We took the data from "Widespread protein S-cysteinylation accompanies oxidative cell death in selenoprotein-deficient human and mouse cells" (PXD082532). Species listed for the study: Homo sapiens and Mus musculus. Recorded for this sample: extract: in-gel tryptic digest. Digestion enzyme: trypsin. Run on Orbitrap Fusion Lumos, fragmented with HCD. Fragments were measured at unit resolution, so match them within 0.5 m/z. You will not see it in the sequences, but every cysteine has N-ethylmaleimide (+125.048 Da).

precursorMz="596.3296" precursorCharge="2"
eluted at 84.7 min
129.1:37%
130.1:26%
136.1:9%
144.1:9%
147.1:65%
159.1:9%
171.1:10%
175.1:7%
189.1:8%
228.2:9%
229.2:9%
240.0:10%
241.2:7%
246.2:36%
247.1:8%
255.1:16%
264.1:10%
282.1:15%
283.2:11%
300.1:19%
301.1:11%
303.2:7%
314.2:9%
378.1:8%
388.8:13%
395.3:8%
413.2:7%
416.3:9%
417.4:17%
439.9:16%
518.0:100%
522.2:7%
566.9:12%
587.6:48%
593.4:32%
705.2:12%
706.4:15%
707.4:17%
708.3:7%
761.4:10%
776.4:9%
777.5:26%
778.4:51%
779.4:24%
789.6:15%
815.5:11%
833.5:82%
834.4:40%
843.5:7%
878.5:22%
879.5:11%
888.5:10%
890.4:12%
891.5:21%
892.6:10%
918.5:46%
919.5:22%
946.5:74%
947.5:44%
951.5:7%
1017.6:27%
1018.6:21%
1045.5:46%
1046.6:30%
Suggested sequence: [Acetyl]-DRPFFAGLVK, very weak, 30%
Peak identities:
ion	m/z
y1 +K	147.1
y2 +V	246.2
y4 +GL	416.3
y8	878.5
y8++	439.9
y9++ +R	518.0
b2 +[Acetyl]-DR	314.2
b5 +PFF	705.2
b6 +A	776.4
b6++	388.8
b7 +G	833.5
b8 +L	946.5
b9 +V	1045.5
y1-H2O	129.1
y2-H2O	228.2
y9-NH3 or a9	1017.6
prec-H2O++	587.6
b7 iso1	834.4
y8 iso1	879.5
b8 iso1	947.5
b9 iso1	1046.6